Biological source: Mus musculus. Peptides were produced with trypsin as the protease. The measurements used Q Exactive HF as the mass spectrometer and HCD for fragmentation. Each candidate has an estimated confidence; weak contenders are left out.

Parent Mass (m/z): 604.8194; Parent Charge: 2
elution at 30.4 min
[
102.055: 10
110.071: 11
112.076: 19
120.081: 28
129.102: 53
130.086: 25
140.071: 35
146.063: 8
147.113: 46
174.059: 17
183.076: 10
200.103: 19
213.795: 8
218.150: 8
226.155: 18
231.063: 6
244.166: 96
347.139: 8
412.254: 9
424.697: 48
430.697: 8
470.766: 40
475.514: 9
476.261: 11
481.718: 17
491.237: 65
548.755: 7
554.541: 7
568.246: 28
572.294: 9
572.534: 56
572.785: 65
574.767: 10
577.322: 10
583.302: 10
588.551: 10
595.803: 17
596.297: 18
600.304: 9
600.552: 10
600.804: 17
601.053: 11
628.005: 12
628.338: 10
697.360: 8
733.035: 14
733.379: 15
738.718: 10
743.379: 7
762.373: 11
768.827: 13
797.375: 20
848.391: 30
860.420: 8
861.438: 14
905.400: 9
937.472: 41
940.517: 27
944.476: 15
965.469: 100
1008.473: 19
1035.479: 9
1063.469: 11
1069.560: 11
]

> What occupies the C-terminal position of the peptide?
Residue: lysine (K).

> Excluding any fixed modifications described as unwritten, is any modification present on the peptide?
Yes, this peptide carries acetylation on the N-terminus.

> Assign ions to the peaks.
imm E (102.055), a1 (112.076), y1-H2O (129.102), y1-NH3 (130.086), b1 (140.071), y1 (147.113), y2-H2O (226.155), y2 (244.166), y4 (412.254), y9++ (470.766), y6-NH3 (583.302), prec-H2O++ (595.803), prec-NH3++ (596.297), b7 (797.375), a9 (937.472), y9 (940.517), b9 (965.469), y10 (1069.560)

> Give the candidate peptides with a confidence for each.
1. (ac)-PEPSRSTPAPK - 98%